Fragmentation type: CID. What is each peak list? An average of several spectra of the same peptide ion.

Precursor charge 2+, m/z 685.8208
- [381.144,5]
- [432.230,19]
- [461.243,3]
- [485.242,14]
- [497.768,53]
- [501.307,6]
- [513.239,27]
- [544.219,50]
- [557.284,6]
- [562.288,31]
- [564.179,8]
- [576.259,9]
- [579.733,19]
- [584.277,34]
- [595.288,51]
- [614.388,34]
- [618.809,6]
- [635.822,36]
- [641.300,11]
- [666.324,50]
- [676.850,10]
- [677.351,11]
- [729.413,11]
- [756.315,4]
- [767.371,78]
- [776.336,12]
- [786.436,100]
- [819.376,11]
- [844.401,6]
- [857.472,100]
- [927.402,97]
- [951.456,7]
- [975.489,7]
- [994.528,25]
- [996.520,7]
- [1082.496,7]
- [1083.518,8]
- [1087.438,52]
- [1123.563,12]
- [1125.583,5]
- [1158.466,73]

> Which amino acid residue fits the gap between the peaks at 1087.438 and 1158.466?
The step is 71.028; alanine (A) has residue mass 71.037 and matches it.

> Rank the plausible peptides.
VLAC(cam)C(cam)TAYAWR, 99%

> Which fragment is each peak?
432.230 y3 +AWR | 595.288 y4 +Y | 666.324 y5 +A | 767.371 y6 +T | 927.402 y7 +C(cam) | 1087.438 y8 +C(cam) | 544.219 y8++ | 1158.466 y9 +A | 579.733 y9++ | 776.336 b7

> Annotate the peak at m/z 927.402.
The peak at m/z 927.402 comes from y7, that is, the last 7 residues (CTAYAWR), charge 1+.

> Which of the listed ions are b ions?
b7.